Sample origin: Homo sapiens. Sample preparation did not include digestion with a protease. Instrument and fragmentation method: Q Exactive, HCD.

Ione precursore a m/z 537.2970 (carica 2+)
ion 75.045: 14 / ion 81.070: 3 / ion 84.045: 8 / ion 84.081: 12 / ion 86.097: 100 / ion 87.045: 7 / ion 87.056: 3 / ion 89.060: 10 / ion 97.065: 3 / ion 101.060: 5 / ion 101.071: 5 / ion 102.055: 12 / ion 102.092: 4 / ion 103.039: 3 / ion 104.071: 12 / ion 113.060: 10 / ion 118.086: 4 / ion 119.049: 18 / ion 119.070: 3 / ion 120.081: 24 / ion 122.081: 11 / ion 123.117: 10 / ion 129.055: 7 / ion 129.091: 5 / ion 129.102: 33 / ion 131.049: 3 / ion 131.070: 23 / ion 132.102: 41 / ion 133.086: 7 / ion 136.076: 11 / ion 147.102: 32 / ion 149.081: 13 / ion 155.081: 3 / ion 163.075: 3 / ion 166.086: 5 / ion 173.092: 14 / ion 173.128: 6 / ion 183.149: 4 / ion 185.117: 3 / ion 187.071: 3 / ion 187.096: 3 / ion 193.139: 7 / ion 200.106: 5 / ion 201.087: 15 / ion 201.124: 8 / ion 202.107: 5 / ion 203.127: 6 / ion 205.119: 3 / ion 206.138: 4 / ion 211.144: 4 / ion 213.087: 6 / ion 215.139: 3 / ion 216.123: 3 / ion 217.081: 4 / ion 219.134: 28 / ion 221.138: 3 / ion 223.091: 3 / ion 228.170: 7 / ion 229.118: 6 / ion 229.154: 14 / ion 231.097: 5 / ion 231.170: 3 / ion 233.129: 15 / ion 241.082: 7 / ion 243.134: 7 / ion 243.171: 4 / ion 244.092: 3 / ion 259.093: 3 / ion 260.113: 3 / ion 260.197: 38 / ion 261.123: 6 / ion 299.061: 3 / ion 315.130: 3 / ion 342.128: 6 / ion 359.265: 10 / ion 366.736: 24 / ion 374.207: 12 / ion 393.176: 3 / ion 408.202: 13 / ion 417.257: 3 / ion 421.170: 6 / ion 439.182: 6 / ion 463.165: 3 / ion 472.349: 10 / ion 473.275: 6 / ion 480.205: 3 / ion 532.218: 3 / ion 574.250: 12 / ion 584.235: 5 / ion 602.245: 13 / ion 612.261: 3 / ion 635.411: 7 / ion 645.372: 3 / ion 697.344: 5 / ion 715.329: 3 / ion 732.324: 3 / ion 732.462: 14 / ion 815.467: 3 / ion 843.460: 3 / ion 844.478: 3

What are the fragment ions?
132.102 [y1+ +L], 260.197 [y2+ +K], 359.265 [y3+ +V], 472.349 [y4+ +L], 635.411 [y5+ +Y], 732.462 [y6+ +P], 366.736 [y6++], 417.257 [y7++ +T], 241.082 [b2+ +[-17.0265]-QE], 342.128 [b3+ +T], 439.182 [b4+ +P], 602.245 [b5+ +Y], 715.329 [b6+ +L], 243.171 [y2-NH3+], 421.170 [b4-H2O+], 584.235 [b5-H2O+], 84.045 [a1+], 213.087 [a2+], 574.250 [a5+], 374.207 [int PYL], 473.275 [int PYLV], 84.081 [Imm-K-NH3], 86.097 [Imm-L/I], 101.071 [Imm-Q], 102.055 [Imm-E], 136.076 [Imm-Y]

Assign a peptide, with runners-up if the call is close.
[-17.0265]-QETPYLVKL
Assignment confidence: 99%

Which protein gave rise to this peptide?
Segment polarity protein dishevelled homolog DVL-3 (DVL3, Q92997), residues 13 to 21.

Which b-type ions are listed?
b2, b3, b4, b5 and b6.

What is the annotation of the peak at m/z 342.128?
That peak, m/z 342.128, is b3+: the first 3 residues (QET), charge 1+.